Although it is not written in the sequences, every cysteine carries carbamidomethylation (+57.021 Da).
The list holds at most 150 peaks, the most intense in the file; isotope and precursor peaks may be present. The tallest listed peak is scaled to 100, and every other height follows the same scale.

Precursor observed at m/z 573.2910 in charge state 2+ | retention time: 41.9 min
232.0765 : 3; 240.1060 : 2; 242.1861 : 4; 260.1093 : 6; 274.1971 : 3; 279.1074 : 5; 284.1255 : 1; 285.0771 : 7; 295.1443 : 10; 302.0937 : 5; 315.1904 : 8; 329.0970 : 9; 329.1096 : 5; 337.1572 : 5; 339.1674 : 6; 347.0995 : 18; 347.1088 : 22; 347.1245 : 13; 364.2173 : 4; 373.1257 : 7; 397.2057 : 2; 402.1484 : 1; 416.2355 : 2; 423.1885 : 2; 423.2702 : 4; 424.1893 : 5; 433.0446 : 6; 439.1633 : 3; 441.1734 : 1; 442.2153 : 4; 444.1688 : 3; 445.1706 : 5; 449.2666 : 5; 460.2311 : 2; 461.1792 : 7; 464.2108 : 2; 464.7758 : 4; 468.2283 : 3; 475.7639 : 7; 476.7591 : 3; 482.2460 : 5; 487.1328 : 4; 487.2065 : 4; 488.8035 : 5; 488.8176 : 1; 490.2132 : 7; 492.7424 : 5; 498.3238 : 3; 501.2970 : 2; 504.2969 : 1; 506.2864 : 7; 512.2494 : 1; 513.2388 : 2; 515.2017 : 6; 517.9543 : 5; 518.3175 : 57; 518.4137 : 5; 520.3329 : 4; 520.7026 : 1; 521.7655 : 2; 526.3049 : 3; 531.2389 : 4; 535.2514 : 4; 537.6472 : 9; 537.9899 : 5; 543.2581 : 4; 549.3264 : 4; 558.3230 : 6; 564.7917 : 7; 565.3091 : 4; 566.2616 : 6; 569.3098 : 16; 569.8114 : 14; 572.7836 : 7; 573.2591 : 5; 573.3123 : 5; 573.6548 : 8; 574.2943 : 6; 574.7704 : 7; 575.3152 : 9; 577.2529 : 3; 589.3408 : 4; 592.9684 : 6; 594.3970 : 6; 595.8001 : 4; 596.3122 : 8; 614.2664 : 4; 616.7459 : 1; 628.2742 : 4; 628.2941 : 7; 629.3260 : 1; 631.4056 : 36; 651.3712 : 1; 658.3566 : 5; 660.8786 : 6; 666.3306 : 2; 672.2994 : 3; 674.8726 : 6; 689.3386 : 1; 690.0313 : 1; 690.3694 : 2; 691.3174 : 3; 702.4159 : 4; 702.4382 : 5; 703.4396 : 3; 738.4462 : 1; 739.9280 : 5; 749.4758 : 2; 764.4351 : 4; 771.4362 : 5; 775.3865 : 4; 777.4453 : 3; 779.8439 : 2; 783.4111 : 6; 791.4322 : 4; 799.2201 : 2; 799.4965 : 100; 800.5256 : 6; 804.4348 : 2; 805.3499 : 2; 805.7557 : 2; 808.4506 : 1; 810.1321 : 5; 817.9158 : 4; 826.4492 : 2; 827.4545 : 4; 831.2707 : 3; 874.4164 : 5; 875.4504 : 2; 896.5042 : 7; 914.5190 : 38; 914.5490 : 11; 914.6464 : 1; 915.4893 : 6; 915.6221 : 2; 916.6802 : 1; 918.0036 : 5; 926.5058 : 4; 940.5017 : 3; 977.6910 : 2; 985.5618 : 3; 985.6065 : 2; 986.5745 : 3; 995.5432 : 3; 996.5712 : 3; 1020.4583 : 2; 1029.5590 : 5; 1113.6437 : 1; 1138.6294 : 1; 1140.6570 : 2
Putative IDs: {"CADPALPFVR": 0.99}
Modified residues: only the fixed ones
Molecular formula: C51H80N14O14S
Monoisotopic mass: 1144.5699 Da
Precursor mass error: -2.2 ppm
Matched intensity: 35%
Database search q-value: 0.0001
Observed mass: 1144.567 Da
Order not shown by the fragments: P7-R10
Peaks accounted for: b2 = 232.0765; int. ADP = 284.1255; b3-H2O = 329.0970; b3 = 347.0995; b4 = 444.1688; a5 = 487.2065; y4-NH3 = 501.2970; b5 = 515.2017; y4 = 518.3175; int. PALPF = 526.3049; precursor-NH3^2 = 564.7917; b6 = 628.2742; y5 = 631.4056; y6 = 702.4382; y6 isotope = 703.4396; y7 = 799.4965; y8-H2O = 896.5042; y8 = 914.5190; y9 = 985.5618

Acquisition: The sample is from Arabidopsis thaliana. Sample conditions: material: seedlings; time: 10 days; extract: anti-GFP immunoprecipitation. Digestion protease: trypsin. Which instrument and fragmentation? timsTOF Pro and CID.